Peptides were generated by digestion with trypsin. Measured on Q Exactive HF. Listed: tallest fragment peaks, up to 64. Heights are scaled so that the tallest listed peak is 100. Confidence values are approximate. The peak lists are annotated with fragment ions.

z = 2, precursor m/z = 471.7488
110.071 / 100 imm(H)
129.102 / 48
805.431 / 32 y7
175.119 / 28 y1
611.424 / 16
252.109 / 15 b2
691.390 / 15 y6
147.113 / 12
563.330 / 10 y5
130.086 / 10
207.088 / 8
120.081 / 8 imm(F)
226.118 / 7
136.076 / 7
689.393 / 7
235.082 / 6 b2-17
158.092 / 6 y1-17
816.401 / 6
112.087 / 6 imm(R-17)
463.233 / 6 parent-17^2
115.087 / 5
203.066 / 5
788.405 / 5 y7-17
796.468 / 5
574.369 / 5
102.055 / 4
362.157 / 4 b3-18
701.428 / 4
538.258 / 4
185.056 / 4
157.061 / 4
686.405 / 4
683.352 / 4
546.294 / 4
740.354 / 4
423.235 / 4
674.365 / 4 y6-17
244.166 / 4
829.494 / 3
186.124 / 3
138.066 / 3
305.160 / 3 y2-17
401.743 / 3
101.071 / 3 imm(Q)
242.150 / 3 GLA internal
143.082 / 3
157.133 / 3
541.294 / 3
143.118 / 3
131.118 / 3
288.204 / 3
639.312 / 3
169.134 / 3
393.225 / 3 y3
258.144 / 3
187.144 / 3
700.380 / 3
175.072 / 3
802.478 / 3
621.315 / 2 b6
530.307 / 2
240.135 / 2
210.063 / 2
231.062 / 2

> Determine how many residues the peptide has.
Number of residues: 8.

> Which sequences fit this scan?
1) HNQGLAFR: 99%

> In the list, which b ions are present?
b2 and b6.

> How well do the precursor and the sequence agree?
The calculated m/z comes out at 471.7489, for an error of -0.1 ppm.